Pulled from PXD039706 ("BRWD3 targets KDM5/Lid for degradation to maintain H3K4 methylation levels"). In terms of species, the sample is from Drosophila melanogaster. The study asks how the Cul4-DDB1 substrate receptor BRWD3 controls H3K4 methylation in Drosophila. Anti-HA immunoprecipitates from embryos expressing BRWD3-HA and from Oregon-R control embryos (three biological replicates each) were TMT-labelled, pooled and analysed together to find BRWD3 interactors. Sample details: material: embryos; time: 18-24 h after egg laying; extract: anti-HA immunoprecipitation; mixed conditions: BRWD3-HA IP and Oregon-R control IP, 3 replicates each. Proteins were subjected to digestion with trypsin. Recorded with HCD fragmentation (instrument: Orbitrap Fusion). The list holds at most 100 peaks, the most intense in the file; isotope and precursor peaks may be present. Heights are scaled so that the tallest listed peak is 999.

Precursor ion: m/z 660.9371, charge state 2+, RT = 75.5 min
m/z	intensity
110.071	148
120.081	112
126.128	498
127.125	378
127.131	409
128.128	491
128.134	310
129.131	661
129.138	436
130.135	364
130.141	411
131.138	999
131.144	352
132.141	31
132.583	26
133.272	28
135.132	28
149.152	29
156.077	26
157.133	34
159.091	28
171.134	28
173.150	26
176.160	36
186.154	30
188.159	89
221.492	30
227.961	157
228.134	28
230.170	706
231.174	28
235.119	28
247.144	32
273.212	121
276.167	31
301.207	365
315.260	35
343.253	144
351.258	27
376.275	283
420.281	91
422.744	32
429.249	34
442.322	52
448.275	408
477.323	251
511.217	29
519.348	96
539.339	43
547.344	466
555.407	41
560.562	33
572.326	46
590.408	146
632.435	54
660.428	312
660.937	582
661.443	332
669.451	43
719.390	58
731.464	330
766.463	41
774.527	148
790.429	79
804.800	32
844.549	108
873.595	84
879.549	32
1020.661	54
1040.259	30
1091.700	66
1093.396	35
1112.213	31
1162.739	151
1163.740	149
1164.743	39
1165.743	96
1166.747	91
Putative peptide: [TMT6plex]-AFVIAITK[TMT6plex] [firm]
Mods: a TMT 6/10/11-plex tag on the N-terminus and a TMT 6/10/11-plex tag on K8
Formula: C58[13C]8H111N11[15N]2O14
Backbone bonds with an ion: 6 of 7
Order not shown by the fragments: I4-A5
Assigned peaks: 376.275 y1, 477.323 y2, 590.408 y3, 774.527 y5, 873.595 y6, 1020.661 y7, 301.207 b1, 448.275 b2, 547.344 b3, 731.464 b5, 844.549 b6, 273.212 a1, 420.281 a2, 519.348 a3, 660.937 precursor 2+, 247.144 internal FV, 120.081 F immonium, 230.170 whole tag, 126.128 reporter ion, 127.125 reporter ion, 127.131 reporter ion, 128.128 reporter ion, 128.134 reporter ion, 129.131 reporter ion, 129.138 reporter ion, 130.135 reporter ion, 130.141 reporter ion, 131.138 reporter ion, 131.144 reporter ion, 132.141 reporter ion iso1, 231.174 whole tag iso1, 661.443 precursor 2+ iso1